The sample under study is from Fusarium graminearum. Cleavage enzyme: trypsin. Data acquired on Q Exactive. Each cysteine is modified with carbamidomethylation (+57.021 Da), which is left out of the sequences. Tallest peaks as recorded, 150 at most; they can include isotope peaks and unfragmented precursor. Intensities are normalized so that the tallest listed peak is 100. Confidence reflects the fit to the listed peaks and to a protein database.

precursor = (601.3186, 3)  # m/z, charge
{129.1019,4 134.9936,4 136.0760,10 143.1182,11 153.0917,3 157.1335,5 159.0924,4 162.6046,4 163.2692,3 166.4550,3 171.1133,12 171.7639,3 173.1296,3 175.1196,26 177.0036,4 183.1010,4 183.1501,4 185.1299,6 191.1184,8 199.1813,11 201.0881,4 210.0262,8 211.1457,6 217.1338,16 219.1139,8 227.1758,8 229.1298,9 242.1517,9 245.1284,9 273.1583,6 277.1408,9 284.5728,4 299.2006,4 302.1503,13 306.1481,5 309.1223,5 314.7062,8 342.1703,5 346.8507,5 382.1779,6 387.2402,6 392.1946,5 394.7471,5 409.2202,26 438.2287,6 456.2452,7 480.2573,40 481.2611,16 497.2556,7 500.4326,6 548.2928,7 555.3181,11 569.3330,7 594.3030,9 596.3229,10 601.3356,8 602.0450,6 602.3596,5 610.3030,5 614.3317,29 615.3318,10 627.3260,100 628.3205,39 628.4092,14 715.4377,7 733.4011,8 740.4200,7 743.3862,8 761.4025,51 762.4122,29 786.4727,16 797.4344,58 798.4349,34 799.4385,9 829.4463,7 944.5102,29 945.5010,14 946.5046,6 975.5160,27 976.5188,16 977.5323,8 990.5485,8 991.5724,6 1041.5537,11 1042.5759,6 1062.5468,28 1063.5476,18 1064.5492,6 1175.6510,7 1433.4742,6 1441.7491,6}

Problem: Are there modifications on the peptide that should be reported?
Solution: No, nothing to report.

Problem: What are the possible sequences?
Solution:
1. KGPMTVFPFGIFAYAR: 0.99

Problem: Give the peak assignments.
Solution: 175.1196 = y1 | 409.2202 = y3 | 480.2573 = y4 | 627.3260 = y5 | 797.4344 = y7 | 1041.5537 = y9 | 614.3317 = b6 | 761.4025 = b7 | 1062.5468 = b10 | 229.1298 = y2-NH3 | 392.1946 = y3-NH3 | 610.3030 = y5-NH3 | 497.2556 = b5-H2O | 596.3229 = b6-H2O | 743.3862 = b7-H2O | 191.1184 = internal FA-CO | 217.1338 = internal FP-CO | 219.1139 = internal FA | 245.1284 = internal FP | 302.1503 = internal PFG | 306.1481 = internal AYA | 382.1779 = internal FAY | 136.0760 = immonium Y | 481.2611 = y4 isotope | 615.3318 = b6 isotope | 762.4122 = b7 isotope | 798.4349 = y7 isotope | 799.4385 = y7 2nd isotope | 1063.5476 = b10 isotope | 1064.5492 = b10 2nd isotope
Another precursor seems to contribute: VAAIEAIAAGFASPSALLK, charge 3, m/z 600.68; its peaks: 171.1133 = b2 | 242.1517 = b3 | 555.3181 = b6 | 715.4377 = y7 | 786.4727 = y8